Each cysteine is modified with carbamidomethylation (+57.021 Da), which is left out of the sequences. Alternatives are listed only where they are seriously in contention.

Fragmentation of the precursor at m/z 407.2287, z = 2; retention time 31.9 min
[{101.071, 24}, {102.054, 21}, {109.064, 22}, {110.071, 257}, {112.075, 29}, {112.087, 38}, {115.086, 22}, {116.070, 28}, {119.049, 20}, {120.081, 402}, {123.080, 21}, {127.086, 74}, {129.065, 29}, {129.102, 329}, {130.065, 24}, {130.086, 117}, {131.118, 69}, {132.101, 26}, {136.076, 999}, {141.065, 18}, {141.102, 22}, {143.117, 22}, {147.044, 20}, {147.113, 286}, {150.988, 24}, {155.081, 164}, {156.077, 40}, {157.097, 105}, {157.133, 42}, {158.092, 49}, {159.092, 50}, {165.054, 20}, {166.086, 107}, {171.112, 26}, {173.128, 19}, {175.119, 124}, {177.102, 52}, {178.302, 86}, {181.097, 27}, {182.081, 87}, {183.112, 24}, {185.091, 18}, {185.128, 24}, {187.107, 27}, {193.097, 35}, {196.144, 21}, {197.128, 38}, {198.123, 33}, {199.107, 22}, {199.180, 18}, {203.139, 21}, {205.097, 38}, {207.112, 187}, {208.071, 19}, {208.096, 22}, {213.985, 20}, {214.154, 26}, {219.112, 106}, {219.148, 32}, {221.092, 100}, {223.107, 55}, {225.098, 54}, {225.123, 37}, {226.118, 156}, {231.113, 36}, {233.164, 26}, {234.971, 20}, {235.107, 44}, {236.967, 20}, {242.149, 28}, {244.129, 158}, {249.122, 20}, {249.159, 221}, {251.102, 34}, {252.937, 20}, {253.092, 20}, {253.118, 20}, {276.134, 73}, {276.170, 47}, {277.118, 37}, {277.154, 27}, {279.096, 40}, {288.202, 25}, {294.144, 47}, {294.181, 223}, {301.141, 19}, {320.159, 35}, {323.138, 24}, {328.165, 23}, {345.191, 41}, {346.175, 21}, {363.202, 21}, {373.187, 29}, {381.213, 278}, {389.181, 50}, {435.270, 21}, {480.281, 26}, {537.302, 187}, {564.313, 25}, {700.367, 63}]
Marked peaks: 120.081 imm. F, 129.102 y1-H2O, 130.086 y1-NH3, 136.076 imm. Y, 147.113 y1, 226.118 internal-GVS-H2O, 244.129 internal-GVS, 249.159 a2, 276.170 y2-H2O, 277.154 b2, 294.181 y2, 320.159 internal-YGV, 363.202 y3-H2O, 381.213 y3, 480.281 y4, 537.302 y5, 700.367 y6
Match: LYGVSFK
Estimated probability: 99%
Precursor neutral mass: 812.443 Da; Residues whose order the peaks leave open: none

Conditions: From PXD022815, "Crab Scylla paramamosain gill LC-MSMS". The sample originates from Scylla paramamosain. Proteolysis: trypsin. Tandem mass spectra were obtained on Orbitrap Fusion Lumos by means of HCD fragmentation.